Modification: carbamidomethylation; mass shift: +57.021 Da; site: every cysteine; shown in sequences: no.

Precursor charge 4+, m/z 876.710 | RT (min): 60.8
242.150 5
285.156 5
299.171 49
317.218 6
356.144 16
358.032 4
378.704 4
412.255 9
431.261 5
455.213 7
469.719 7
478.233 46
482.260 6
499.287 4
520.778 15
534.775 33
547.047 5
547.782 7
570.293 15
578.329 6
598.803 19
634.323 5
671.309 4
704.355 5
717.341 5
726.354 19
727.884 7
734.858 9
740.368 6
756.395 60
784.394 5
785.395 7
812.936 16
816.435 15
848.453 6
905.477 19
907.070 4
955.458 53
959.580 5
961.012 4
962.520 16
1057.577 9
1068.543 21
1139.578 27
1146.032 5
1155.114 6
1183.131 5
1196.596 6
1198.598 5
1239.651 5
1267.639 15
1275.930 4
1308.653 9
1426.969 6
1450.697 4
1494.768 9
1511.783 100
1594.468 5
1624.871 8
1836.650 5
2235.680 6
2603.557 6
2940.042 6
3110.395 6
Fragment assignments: nothing assigned
Hits: unassigned
Observed mass: 3502.811 Da

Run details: This one is from Glycine max. The study sought target peptides for detecting soy protein in foods such as a cookie matrix using parallel reaction monitoring. Soy ingredients were extracted and digested and analysed by data-dependent discovery LC-MS/MS to find candidate peptides. Soy ingredients extracted in 50 mM Tris-HCl pH 8.6 with 6 M urea, 20 mM DTT, 1% PVPP; in-solution trypsin digestion, C18 spin column cleanup; LC-MS/MS top 10 data-dependent acquisition on Q Exactive Plus Orbitrap. Sample details: material: seed (soy ingredient); extract: Tris-HCl urea DTT PVPP buffer, tryptic digest. Digestion of the proteins employed trypsin. The fragments were produced by HCD.